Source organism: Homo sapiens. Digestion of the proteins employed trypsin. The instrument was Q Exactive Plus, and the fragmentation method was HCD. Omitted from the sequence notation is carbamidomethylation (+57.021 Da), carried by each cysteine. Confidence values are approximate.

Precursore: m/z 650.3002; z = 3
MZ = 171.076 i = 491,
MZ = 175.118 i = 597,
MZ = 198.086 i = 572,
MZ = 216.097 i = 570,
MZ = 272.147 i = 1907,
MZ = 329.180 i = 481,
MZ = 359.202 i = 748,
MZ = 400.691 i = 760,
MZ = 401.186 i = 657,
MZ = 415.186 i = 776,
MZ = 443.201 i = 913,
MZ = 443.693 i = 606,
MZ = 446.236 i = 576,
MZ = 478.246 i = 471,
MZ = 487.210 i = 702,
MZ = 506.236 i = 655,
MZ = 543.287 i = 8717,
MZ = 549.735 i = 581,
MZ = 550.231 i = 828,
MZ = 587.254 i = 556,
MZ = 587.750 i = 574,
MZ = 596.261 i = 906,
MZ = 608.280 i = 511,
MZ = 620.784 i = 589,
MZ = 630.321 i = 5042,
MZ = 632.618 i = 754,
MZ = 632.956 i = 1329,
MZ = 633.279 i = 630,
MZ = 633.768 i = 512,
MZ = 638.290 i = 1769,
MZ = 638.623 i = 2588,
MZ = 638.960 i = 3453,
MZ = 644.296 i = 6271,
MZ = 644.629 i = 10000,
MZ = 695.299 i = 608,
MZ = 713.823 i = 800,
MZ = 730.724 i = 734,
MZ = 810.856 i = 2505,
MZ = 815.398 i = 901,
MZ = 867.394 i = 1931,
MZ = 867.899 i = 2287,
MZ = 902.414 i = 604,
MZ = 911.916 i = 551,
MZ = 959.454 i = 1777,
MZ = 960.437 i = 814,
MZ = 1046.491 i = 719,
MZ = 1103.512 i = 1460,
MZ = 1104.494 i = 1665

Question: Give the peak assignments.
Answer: 175.118 is y1 +R, 359.202 is y3 +PS, 446.236 is y4 +S, 543.287 is y5 +P, 272.147 is y5(2+), 630.321 is y6 +S, 815.398 is y8 +GQ, 959.454 is y10 +GS, 1046.491 is y11 +S, 1103.512 is y12 +G, 620.784 is y13(2+) +H, 713.823 is y15(2+) +GQ(deam), 810.856 is y17(2+) +GH, 867.394 is y18(2+) +L, 216.097 is b2 +QS, 329.180 is b3 +L, 596.261 is b13(2+), 902.414 is y19-17(2+), 198.086 is b2-18, 506.236 is b5-17, 415.186 is b8-17(2+), 443.201 is b9-18(2+), 443.693 is b9-17(2+), 487.210 is b10-17(2+), 587.254 is b13-18(2+), 587.750 is b13-17(2+), 695.299 is b15-17(2+), 644.296 is precursor-18(3+), 644.629 is precursor-17(3+), 867.899 is y18(2+) 13C

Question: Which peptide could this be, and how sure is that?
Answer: QSLGHGQ(deam)HGSGSGQSPSPSR, good

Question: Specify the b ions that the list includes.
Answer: b2, b3 and b13.

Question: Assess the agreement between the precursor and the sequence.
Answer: Computed m/z 650.3001, giving +0.2 ppm error.